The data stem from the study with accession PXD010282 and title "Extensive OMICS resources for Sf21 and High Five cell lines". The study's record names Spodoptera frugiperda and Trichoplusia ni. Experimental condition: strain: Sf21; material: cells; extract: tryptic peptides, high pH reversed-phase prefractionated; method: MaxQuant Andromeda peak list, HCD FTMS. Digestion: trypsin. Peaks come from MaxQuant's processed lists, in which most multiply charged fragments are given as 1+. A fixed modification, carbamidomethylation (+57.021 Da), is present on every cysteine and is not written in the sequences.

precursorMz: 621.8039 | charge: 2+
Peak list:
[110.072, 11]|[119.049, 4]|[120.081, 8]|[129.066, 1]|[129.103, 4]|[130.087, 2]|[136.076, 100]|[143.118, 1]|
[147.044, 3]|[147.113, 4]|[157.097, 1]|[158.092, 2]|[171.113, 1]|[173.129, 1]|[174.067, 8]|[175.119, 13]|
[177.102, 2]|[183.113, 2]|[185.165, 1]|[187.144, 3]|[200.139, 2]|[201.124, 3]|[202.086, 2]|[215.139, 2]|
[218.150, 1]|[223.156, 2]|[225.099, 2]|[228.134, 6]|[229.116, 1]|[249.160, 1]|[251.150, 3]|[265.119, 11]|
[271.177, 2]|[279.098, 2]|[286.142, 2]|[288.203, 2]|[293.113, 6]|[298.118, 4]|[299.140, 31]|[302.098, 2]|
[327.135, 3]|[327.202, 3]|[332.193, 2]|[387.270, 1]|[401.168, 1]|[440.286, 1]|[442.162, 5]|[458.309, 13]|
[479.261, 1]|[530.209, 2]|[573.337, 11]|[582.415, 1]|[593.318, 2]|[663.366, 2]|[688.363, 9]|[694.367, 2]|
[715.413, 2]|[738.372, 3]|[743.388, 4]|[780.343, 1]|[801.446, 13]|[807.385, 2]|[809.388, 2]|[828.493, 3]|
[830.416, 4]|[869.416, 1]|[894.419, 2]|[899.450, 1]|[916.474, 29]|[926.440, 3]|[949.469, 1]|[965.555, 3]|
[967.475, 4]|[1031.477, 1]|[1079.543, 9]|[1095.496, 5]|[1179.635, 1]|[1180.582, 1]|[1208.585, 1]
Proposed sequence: YYDLDDAVIR
Confidence: 0.99
Modifications: none
Bond coverage: 9 of 9
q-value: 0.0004
Source protein: SFRICE_030688 (SFRICE_030688, A0A2H1WNL9)
Location: 96-105
Neutral mass: 1241.593 Da
Order not shown by the fragments: none
Peak annotations:
mz,ion
136.076,immonium Y
143.118,internal AV-28
158.092,y1-17
171.113,internal AV
175.119,y1
201.124,internal DL-28
229.116,internal DL
271.177,y2-17
279.098,internal YD
286.142,internal DAV
288.203,y2
299.140,a2
302.098,internal DDA
327.135,b2
387.270,y3
401.168,internal DDAV
442.162,b3
458.309,y4
573.337,y5
688.363,y6
801.446,y7
899.450,y8-17
916.474,y8
1079.543,y9